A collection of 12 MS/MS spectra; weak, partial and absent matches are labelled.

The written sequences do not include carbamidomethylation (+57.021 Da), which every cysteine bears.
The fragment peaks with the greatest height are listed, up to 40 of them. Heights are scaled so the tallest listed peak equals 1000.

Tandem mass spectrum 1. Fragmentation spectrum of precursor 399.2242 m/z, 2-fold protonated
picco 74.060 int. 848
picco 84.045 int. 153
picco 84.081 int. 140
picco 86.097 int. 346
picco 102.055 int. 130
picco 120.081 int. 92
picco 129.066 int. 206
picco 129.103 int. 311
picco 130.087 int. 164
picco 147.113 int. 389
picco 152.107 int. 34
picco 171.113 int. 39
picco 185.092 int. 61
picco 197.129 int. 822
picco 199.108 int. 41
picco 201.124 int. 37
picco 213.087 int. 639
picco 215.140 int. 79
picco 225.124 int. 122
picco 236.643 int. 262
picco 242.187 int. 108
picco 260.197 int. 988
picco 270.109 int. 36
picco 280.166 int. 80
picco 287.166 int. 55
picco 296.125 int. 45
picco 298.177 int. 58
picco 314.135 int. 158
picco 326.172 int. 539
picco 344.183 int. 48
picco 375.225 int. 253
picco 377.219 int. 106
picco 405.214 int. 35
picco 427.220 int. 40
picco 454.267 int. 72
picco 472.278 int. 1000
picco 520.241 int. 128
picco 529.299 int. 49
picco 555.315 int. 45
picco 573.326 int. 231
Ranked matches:
1. [Glu->pyro-Glu]-EITPDLK, 99%
Bonds covered: 5 of 6 | Order not shown by the fragments: E1-I2
Annotation: y_1 = 147.113, y_2 = 260.197, y_3 = 375.225, y_4 = 472.278, y_4++ = 236.643, y_5 = 573.326, y_5++ = 287.166, b_2 = 225.124, b_3 = 326.172, y_1-H2O = 129.103, y_1-NH3 = 130.087, y_2-H2O = 242.187, y_4-H2O = 454.267, y_5-H2O = 555.315, b_4-H2O = 405.214, b_5-H2O = 520.241, a_1 = 84.045, a_2 = 197.129, a_3 = 298.177, int TP-CO = 171.113, int PD-CO = 185.092, int TP = 199.108, int PD = 213.087, int IT = 215.140, int TPD-H2O = 296.125, int TPD = 314.135, int ITPD = 427.220, Imm-T = 74.060, Imm-K-NH3 = 84.081, Imm-L/I = 86.097, Imm-E = 102.055

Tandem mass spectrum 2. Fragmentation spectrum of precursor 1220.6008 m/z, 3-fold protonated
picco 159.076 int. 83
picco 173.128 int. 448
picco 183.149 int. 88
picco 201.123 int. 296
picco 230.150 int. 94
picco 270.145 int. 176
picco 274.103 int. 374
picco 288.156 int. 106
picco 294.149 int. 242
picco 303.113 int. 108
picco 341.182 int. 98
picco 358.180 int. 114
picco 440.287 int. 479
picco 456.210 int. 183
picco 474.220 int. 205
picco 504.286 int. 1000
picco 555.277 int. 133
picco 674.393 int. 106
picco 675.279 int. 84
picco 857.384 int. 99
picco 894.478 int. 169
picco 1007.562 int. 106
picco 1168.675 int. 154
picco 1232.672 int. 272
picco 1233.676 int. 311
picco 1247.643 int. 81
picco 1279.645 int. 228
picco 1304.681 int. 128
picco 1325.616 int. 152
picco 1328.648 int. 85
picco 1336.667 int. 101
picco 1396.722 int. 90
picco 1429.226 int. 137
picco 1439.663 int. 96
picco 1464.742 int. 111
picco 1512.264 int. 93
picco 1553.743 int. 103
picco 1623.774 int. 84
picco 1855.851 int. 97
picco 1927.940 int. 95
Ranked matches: no reliable match

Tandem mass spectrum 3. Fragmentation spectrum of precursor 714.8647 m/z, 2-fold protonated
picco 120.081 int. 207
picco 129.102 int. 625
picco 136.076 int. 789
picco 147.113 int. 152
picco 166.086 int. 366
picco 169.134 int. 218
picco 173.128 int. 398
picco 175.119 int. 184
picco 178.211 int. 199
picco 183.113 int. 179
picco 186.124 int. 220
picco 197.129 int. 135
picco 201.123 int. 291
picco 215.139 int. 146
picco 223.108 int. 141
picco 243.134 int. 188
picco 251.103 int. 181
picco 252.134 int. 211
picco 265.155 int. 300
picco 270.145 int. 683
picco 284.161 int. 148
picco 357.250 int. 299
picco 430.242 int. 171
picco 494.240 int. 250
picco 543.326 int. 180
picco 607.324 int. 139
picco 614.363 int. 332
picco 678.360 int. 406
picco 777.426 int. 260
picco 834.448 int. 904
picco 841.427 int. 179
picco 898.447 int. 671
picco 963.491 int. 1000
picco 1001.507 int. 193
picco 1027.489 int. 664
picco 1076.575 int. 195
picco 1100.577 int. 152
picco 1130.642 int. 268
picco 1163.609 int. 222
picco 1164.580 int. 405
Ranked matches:
1. LSSIEGYAITAM[Oxidation]R at M+1, 99%
Bonds covered: 8 of 12 | Order not shown by the fragments: L1-S2, S3-I4, T10-M12
Annotation: y_1 = 175.119, y_4 = 494.240, y_5 = 607.324, y_6 = 678.360, y_7 = 841.427, y_8 = 898.447, y_9 = 1027.489, b_2 = 201.123, y_4-CH4SO = 430.242, y_5-CH4SO = 543.326, y_6-CH4SO = 614.363, y_7-CH4SO = 777.426, y_8-CH4SO = 834.448, y_9-CH4SO = 963.491, y_10-CH4SO = 1076.575, y_11-CH4SO = 1163.609, b_2-H2O = 183.113, b_3-H2O = 270.145, a_2 = 173.128, Imm-Y = 136.076

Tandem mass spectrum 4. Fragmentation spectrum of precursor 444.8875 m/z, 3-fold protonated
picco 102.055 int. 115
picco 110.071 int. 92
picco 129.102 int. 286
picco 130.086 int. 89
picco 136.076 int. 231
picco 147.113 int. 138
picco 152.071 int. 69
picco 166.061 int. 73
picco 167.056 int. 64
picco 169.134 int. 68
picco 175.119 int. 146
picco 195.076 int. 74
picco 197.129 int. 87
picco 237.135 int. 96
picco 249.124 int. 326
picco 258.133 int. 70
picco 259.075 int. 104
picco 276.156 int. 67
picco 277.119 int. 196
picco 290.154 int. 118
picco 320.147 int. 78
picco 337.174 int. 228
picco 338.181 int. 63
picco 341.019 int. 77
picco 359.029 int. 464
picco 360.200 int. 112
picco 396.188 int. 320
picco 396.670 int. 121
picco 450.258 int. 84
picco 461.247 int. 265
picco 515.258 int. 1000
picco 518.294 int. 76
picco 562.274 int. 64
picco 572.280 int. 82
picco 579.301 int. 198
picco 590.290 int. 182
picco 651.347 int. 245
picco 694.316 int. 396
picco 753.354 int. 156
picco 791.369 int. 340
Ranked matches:
1. [Acetyl]-RHIEYETANR at M+2, 90%
Bonds covered: 5 of 9 | Order not shown by the fragments: R1-E4, A8-N9
Annotation: y_1 = 175.119, y_3 = 360.200, y_4 = 461.247, y_5 = 590.290, y_6 = 753.354, y_5-H2O = 572.280, Imm-E = 102.055, Imm-H = 110.071, Imm-Y = 136.076

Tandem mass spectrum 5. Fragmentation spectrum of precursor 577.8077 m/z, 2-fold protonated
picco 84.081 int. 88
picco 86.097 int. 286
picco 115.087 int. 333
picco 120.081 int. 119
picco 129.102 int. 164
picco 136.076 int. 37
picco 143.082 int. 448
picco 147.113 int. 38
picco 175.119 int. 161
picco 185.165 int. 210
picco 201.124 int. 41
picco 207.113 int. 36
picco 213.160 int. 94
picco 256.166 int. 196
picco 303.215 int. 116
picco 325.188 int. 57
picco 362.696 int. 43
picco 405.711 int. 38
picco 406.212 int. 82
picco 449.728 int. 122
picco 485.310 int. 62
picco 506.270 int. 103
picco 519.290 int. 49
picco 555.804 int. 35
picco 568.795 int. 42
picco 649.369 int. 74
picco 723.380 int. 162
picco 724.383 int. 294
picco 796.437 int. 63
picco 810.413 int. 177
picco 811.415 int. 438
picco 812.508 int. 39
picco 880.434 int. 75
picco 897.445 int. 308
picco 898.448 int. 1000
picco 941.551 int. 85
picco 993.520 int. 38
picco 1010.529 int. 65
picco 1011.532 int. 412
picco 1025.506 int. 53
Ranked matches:
1. [Acetyl]-VLSSFGSEKR at M+3, 99%
Bonds covered: 7 of 9 | Order not shown by the fragments: F5-G6, S7-E8
Annotation: y_1 = 175.119, y_2 = 303.215, y_4 = 519.290, y_6 = 723.380, y_7 = 810.413, y_7++ = 405.711, y_8 = 897.445, y_9 = 1010.529, Imm-K-NH3 = 84.081, Imm-L/I = 86.097, Imm-F = 120.081, y_7++ iso1 = 406.212, y_6 iso1 = 724.383, y_7 iso1 = 811.415, y_8 iso1 = 898.448, y_9 iso1 = 1011.532

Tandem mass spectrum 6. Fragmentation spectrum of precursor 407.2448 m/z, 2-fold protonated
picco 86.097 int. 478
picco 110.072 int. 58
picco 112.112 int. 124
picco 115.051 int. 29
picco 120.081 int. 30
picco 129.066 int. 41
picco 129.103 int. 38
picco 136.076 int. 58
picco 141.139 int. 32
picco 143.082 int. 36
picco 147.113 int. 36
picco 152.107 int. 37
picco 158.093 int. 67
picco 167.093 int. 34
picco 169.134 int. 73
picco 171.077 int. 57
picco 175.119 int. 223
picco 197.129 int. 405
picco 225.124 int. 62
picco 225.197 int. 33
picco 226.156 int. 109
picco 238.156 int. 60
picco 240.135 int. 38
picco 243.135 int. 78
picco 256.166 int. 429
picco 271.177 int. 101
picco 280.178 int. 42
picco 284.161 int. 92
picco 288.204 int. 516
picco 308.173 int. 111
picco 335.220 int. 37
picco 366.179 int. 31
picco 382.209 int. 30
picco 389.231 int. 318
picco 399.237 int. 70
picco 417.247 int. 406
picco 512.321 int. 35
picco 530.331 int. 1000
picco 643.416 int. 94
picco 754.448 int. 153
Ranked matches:
1. [Acetyl]-AIGLELR, 85%
2. [Acetyl]-AGILELR, 15%
The peaks leave doubt about the order of one residue pair.
Bonds covered: 4 of 6 | Order not shown by the fragments: A1-G3
Annotation for the first candidate: y_1 = 175.119, y_2 = 288.204, y_3 = 417.247, y_4 = 530.331, b_3 = 284.161, y_1-NH3 = 158.093, y_2-NH3 = 271.177, y_3-H2O = 399.237, y_4-H2O = 512.321, a_3 = 256.166, int LE-H2O = 225.124, int LE = 243.135, Imm-L/I = 86.097

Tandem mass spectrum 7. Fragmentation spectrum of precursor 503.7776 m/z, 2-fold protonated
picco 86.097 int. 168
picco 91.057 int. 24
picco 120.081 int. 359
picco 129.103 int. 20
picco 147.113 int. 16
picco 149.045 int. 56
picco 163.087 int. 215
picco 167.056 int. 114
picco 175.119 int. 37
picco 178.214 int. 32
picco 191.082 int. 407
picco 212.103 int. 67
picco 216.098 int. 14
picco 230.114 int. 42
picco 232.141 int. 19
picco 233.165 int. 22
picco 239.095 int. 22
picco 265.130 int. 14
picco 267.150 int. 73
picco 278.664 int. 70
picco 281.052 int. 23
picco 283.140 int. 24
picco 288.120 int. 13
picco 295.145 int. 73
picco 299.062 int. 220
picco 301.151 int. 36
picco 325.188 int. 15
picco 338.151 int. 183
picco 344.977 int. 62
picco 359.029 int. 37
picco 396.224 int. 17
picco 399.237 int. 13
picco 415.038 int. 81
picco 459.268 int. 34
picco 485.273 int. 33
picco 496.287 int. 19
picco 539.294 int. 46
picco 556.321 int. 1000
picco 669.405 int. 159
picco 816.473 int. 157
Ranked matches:
1. [Acetyl]-FFIPNLGR at M+1, 90%
Bonds covered: 6 of 7 | Order not shown by the fragments: N5-L6
Annotation: y_1 = 175.119, y_2 = 232.141, y_4 = 459.268, y_5 = 556.321, y_5++ = 278.664, y_6 = 669.405, y_7 = 816.473, y_5-NH3 = 539.294, int PN = 212.103, int IPN = 325.188, Imm-L/I = 86.097, Imm-F = 120.081

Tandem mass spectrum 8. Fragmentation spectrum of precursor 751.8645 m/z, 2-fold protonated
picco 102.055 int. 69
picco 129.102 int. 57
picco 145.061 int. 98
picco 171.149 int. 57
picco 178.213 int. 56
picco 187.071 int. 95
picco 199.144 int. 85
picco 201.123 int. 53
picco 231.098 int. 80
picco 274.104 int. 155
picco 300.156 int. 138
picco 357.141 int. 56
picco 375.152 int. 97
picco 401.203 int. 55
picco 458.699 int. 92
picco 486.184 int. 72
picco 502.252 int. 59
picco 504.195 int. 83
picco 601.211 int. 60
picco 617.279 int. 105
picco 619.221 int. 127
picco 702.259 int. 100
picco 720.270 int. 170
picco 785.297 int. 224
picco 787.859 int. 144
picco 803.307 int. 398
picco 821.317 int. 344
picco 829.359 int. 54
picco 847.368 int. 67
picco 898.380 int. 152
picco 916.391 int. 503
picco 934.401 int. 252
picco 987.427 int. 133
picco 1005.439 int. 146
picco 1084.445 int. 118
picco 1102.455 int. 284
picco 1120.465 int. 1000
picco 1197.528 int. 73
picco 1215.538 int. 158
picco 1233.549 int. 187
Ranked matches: none found

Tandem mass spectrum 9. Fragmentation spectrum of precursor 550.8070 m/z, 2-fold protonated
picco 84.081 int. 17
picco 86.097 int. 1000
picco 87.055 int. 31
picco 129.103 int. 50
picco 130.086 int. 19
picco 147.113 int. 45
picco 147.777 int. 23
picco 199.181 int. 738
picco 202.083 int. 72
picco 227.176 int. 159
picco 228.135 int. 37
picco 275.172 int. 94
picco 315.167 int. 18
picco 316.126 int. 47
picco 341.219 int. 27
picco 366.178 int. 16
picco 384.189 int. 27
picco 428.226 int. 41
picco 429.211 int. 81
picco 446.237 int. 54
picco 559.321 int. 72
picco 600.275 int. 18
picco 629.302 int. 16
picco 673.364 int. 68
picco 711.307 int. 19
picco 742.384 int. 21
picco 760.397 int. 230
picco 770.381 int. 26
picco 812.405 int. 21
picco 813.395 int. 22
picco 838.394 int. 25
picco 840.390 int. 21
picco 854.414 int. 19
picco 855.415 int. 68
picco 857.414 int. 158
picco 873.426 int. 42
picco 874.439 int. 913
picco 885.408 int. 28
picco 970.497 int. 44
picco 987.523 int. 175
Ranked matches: unassigned

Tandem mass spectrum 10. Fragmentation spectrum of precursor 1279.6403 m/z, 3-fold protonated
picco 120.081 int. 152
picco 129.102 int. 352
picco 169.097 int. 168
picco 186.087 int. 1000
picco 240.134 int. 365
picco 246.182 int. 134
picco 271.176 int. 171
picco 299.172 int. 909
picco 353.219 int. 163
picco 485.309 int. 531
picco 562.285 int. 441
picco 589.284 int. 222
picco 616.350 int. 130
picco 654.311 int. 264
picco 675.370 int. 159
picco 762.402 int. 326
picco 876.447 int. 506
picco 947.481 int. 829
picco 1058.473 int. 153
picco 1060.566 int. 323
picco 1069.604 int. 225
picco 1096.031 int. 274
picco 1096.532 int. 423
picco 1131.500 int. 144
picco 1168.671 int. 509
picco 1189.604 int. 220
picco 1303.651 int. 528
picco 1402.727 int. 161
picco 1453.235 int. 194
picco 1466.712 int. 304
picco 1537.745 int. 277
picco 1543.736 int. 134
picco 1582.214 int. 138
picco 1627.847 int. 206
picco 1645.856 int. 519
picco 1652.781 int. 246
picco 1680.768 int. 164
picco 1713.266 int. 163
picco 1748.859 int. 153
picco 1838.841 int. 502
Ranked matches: not identified

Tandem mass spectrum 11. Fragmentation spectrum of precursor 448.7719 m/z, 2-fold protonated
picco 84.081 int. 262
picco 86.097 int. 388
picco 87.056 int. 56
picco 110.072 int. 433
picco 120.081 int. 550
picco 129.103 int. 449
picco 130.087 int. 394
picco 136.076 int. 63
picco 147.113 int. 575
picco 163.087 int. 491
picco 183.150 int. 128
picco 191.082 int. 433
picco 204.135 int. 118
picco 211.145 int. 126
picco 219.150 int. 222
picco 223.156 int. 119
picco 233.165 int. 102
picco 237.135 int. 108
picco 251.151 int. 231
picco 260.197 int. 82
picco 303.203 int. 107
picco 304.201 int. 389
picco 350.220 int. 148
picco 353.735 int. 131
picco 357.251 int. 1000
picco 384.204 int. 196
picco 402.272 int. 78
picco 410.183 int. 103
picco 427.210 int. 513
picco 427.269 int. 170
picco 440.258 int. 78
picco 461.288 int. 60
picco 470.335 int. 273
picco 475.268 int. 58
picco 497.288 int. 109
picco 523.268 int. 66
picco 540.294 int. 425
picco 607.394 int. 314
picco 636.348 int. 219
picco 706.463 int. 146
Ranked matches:
1. [Acetyl]-FVHIPIK at M+1, 90%
Bonds covered: 6 of 6 | Order not shown by the fragments: none
Annotation: y_1 = 147.113, y_2 = 260.197, y_3 = 357.251, y_4 = 470.335, y_5 = 607.394, y_5++ = 304.201, y_6 = 706.463, y_6++ = 353.735, b_5 = 636.348, y_1-H2O = 129.103, y_1-NH3 = 130.087, int IP-CO = 183.150, int IP = 211.145, int HI-CO = 223.156, int VH = 237.135, int HI = 251.151, int VHI = 350.220, int HIPI = 461.288, Imm-K-NH3 = 84.081, Imm-L/I = 86.097, Imm-H = 110.072, Imm-F = 120.081

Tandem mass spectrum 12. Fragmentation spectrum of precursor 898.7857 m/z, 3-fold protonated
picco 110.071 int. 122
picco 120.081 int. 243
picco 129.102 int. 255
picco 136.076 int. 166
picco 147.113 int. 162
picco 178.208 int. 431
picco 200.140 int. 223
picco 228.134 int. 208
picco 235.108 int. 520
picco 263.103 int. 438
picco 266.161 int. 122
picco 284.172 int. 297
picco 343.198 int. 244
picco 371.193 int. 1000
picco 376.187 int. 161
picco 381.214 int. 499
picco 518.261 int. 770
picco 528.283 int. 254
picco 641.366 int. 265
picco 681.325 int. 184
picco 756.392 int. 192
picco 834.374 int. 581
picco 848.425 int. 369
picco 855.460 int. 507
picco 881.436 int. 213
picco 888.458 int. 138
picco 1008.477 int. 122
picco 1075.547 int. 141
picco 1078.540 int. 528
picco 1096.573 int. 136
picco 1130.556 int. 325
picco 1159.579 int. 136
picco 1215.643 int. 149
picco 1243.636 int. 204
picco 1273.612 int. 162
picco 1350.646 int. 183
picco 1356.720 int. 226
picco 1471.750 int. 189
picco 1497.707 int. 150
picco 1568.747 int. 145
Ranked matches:
1. DFINELRQNLLDM[Oxidation]NLSSFKDHK at M+1, 99%
Bonds covered: 11 of 21 | Order not shown by the fragments: D1-F2, N4-R7, Q8-N9, N14-L15, S16-D20
Annotation: y_1 = 147.113, y_2 = 284.172, y_7 = 848.425, y_9 = 1075.547, y_19++ = 1159.579, b_2 = 263.103, b_3 = 376.187, b_7 = 888.458, b_9 = 1130.556, b_10 = 1243.636, b_11 = 1356.720, b_12 = 1471.750, y_1-H2O = 129.102, y_2-H2O = 266.161, y_11-CH4SO = 1273.612, a_2 = 235.108, a_10 = 1215.643, Imm-H = 110.071, Imm-F = 120.081

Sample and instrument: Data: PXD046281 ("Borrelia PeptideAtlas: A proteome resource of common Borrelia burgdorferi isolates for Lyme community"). Origin (species): Borreliella burgdorferi. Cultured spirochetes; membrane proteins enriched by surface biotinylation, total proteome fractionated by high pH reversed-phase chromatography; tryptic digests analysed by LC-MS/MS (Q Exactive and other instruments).